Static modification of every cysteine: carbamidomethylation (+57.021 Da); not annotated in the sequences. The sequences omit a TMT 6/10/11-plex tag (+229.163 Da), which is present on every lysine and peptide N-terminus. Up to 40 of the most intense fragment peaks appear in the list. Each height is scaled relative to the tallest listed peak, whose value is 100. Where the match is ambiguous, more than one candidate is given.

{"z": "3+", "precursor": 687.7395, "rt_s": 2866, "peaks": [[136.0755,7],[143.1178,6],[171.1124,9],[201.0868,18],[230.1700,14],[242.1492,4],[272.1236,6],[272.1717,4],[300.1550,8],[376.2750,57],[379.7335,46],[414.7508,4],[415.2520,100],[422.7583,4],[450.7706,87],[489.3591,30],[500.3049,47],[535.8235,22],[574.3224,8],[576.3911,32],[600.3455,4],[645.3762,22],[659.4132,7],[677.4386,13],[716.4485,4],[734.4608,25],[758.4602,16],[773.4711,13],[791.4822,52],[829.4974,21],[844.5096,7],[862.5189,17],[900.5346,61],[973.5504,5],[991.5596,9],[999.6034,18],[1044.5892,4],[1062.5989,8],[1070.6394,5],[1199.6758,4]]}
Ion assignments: internal-AV-CO at 143.1178, internal-AV at 171.1124, internal-AE at 201.0868, intact tag at 230.1700, internal-AAV at 242.1492, internal-AEA at 272.1236, internal-VAE at 300.1550, y(1) at 376.2750, y(7)-H2O^2 at 422.7583, y(2) at 489.3591, y(3) at 576.3911, b(4) at 645.3762, y(4) at 677.4386, y(5)-H2O at 716.4485, y(5) at 734.4608, b(5) at 758.4602, y(6)-H2O at 773.4711, y(6) at 791.4822, b(6) at 829.4974, y(7)-H2O at 844.5096, y(7) at 862.5189, b(7) at 900.5346, y(8)-H2O at 973.5504, y(8) at 991.5596, b(8) at 999.6034, y(9)-H2O at 1044.5892, y(9) at 1062.5989, b(9) at 1070.6394, b(10) at 1199.6758
Matches:
  SLTNLAAVAEAGGTSLK: 0.99
Chemical formula: C84[13C]8H159N21[15N]2O29
Monoisotopic mass: 2060.1883 Da
Matched intensity: 59%
Backbone bonds with an ion: 13 of 16
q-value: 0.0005
Observed mass: 2060.197 Da

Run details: Derived from Oceanidesulfovibrio marinus. A sulfate-reducing bacterium isolated from deep-sea cold seep sediment was grown in sulfate-reducing medium with different added sulfur sources (sulfate, thiosulfate, sulfite, sulfide) or incubated in situ at a cold seep versus the laboratory, and its proteome was compared by TMT-labelled quantitative proteomics. The runs are high-pH reverse-phase fractions of a pooled TMT-labelled peptide mixture. Sample conditions: run type: fraction series; strain: CS1; material: cells. Proteins were digested with trypsin. These are HCD spectra acquired on Q Exactive Plus.